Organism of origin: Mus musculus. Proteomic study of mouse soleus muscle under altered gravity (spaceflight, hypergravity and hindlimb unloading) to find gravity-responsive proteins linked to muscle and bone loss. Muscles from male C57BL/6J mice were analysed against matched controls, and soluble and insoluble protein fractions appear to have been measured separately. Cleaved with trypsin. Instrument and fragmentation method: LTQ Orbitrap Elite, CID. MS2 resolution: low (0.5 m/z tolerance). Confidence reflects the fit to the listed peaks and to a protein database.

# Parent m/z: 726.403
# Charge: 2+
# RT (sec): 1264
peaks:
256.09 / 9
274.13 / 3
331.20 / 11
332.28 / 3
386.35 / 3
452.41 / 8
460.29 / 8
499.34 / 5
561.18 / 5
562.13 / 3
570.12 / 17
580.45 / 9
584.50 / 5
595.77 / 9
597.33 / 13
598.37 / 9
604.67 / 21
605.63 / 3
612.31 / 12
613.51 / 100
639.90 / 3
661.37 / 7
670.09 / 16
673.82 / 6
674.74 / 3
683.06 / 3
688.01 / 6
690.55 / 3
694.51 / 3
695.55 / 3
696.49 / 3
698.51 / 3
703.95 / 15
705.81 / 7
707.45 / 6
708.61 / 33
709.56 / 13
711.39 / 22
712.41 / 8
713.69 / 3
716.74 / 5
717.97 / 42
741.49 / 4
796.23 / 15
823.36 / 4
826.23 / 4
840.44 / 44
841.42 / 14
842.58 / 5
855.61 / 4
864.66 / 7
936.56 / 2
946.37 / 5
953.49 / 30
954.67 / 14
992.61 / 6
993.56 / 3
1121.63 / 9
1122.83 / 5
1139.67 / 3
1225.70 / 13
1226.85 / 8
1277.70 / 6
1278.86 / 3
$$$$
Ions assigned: 274.13 (y2), 331.20 (y3), 460.29 (y4), 597.33 (y5), 711.39 (y6), 840.44 (y7), 953.49 (y8), 570.12 (y9++), 1225.70 (y10), 613.51 (y10++), 670.09 (y11++), 499.34 (b4), 612.31 (b5), 741.49 (b6), 855.61 (b7), 992.61 (b8), 1121.63 (b9), 1277.70 (b11), 823.36 (y7-NH3), 936.56 (y8-NH3), 584.50 (a5), 712.41 (y6 isotope), 841.42 (y7 isotope), 954.67 (y8 isotope), 993.56 (b8 isotope), 1226.85 (y10 isotope), 1278.86 (b11 isotope)
First choice: IISK[Carbamidomethyl]IENHEGVR (confidence 0.90)
Mods: carbamidomethylation on K4
Elemental formula: C62H106N20O20
Explained intensity: 57%
Protein: Pyruvate kinase PKM (Pkm, P52480)
Species: Mus musculus